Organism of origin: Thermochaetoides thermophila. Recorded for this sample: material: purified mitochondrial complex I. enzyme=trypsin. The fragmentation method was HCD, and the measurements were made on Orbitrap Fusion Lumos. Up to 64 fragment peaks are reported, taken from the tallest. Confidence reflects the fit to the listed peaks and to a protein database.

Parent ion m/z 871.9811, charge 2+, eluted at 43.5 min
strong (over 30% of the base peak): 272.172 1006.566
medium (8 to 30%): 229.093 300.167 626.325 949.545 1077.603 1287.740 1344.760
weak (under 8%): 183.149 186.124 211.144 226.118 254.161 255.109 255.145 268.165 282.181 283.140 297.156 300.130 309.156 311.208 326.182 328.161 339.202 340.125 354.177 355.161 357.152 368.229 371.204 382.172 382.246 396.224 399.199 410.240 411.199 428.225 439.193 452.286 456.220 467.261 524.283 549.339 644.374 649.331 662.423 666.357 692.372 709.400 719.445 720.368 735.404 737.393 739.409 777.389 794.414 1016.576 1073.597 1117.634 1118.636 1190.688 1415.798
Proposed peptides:
1) GGNVAGPLAGPLLPAADPR (prob. 0.99)
Mods: none
Calculated monoisotopic mass: 1741.9475 Da
Cleavages seen: 11 of 18
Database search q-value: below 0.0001
Protein's organism: Chaetomium thermophilum
Residues the ladder does not order: G1-N3, P11-L12, P14-D17, P18-R19
Marked peaks:
y(2) +PR 272.172
y(6) 626.325
y(7) +L 739.409
y(9) +PL 949.545
y(10) +G 1006.566
y(11) +A 1077.603
y(12) +L 1190.688
y(13) +P 1287.740
y(13) 2+ 644.374
y(14) +G 1344.760
y(15) +A 1415.798
b(3) +GGN 229.093
b(4) +V 328.161
b(5) +A 399.199
b(6) +G 456.220
b(8) +PL 666.357
b(9) +A 737.393
b(10) +G 794.414
b(13) +PLL 1117.634
y(2)-H2O 254.161
y(2)-NH3 255.145
b(5)-NH3 382.172
b(6)-NH3 439.193
b(8)-NH3 649.331
b(9)-NH3 720.368
b(10)-NH3 777.389
a(4) 300.167
a(5) 371.204
a(6) 428.225
a(9) 709.400
int(PL-CO) 183.149
int(PL) 211.144
int(AGP) 226.118
int(GPL) 268.165
int(PLA) 282.181
int(AGPL) 339.202
int(PAAD) 355.161
int(PLAGPL) 549.339
b(13) iso1 1118.636